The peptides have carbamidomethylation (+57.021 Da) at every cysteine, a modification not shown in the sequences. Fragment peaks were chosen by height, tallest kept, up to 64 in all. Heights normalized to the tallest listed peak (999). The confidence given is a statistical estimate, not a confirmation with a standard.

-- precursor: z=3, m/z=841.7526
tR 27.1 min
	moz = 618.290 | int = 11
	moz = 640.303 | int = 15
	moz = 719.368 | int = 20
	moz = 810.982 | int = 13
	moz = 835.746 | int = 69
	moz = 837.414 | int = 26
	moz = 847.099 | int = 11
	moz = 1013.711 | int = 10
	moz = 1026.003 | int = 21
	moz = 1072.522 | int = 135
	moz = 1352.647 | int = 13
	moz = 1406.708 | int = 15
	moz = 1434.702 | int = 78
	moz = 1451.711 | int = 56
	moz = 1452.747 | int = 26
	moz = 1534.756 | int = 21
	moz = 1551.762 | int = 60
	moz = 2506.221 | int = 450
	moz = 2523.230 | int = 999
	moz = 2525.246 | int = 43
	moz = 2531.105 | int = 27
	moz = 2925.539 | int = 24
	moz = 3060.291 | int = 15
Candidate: QPQFISRDWHGVPGQVDAAMAGR (weak, 60%)
Fragment matches: 1072.522 -> y(11) | 1551.762 -> y(15) | 1352.647 -> b(11) | 1451.711 -> b(12) +V | 1434.702 -> b(12)-NH3 | 835.746 -> prec-H2O(3+) | 2523.230 -> prec

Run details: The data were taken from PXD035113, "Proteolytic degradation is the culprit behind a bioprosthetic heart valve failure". The biological source of the sample is Homo sapiens. Digestion: trypsin. Acquired on maXis.